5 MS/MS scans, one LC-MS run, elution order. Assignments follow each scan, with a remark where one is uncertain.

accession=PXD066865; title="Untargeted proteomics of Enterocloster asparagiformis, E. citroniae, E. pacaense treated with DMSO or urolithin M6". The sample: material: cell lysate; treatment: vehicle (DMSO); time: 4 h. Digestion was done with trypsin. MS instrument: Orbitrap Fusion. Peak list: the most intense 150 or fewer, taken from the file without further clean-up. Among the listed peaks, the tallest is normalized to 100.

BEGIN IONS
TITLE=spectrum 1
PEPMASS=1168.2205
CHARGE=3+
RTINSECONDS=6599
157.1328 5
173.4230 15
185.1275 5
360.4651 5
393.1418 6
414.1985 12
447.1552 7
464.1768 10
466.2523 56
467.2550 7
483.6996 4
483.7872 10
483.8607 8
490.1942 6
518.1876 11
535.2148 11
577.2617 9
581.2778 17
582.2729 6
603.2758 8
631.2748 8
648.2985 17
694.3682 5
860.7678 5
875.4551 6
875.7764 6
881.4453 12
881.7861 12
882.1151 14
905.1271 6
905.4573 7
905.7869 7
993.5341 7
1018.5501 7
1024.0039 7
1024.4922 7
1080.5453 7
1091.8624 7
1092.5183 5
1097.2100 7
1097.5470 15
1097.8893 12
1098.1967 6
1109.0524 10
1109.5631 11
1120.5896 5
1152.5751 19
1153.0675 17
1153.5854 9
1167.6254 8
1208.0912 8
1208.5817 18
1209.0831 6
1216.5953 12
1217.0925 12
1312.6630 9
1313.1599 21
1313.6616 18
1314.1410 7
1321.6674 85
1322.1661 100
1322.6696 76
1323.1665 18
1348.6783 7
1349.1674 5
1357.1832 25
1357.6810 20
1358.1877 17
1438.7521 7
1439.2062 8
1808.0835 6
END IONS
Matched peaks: no assignments
Candidate peptides: no reliable match

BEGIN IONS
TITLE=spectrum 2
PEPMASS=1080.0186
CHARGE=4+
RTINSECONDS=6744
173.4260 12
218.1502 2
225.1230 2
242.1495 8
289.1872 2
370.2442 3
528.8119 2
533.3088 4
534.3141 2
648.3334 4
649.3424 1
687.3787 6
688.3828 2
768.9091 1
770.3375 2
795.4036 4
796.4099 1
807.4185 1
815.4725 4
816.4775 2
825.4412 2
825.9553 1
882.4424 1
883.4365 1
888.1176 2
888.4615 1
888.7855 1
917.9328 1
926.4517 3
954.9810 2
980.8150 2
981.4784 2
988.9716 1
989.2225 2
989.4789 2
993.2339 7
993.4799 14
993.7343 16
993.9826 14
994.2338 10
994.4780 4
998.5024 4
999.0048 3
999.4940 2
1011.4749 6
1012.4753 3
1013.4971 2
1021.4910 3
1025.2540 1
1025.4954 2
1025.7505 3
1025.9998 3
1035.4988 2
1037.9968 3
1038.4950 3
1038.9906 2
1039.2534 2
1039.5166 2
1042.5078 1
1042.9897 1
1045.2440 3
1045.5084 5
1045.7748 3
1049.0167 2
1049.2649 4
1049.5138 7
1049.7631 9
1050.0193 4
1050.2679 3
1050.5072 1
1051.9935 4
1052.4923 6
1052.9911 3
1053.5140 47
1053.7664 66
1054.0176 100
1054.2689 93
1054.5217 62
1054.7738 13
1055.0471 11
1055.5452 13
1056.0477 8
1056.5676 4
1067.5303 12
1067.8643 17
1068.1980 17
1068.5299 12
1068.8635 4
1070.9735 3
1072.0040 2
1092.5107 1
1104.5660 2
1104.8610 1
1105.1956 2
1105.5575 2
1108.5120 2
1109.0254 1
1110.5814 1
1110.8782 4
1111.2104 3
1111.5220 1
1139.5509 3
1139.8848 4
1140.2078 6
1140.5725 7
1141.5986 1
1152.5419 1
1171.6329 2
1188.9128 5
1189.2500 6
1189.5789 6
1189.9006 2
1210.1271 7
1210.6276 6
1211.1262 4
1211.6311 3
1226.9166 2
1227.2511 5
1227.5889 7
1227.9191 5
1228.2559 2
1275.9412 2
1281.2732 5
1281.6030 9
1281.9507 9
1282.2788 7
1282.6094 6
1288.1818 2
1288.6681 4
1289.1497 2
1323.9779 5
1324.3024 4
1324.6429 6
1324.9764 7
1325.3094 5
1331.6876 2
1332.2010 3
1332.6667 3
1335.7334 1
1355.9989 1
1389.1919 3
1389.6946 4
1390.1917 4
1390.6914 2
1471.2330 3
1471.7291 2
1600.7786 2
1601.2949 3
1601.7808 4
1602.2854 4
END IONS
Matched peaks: no assignments
Candidate peptides: unassigned

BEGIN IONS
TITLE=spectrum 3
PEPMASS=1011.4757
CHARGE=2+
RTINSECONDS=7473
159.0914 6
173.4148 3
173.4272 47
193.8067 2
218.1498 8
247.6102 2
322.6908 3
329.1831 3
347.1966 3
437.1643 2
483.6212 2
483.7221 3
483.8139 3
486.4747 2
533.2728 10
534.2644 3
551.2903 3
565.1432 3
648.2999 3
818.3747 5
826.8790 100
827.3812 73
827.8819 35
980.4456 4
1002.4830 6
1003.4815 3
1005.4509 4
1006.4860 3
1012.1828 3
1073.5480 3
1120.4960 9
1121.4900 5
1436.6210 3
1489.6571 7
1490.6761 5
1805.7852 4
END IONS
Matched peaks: no assignments
Candidate peptides: unknown

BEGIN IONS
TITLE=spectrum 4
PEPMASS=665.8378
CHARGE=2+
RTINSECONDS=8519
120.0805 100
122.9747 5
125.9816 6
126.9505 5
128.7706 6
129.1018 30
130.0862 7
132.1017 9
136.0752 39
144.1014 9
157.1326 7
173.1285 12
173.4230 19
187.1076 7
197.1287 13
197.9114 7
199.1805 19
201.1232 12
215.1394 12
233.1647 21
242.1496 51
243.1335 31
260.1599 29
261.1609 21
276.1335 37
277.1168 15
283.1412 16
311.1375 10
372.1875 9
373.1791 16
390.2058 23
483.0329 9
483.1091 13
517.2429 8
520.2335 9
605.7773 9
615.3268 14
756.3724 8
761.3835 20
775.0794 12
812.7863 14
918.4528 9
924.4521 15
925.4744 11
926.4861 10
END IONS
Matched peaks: 132.10 [y1 +L], 260.16 [y2 +Q], 390.21 [b3 +IFE], 761.38 [b7], 924.45 [b8 +Y], 242.15 [y2-H2O], 243.13 [y2-NH3], 372.19 [b3-H2O], 233.16 [a2], 276.13 [internal FQ], 277.12 [internal FE], 311.14 [internal YF], 120.08 [imm(F)], 136.08 [imm(Y)]
Candidate peptides:
1. IFESGVQYFQL (prob. 0.85)
Explained intensity: 54% | Taxon: Enterocloster citroniae | Residues whose order the peaks leave open: I1-E3, S4-Q7

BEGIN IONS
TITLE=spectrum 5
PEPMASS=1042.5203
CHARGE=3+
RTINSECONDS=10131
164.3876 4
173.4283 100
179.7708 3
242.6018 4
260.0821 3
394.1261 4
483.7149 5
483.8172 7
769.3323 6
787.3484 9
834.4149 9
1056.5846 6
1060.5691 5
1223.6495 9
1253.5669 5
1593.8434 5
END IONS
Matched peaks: 834.41 [y7], 1060.57 [y9 +LL], 1223.65 [y10 +Y], 1593.84 [y14], 787.35 [b8], 769.33 [b8-H2O]
Candidate peptides:
1. TGEGEEALPAVFDSEVTAVYLLDETQTLK (prob. 0.60)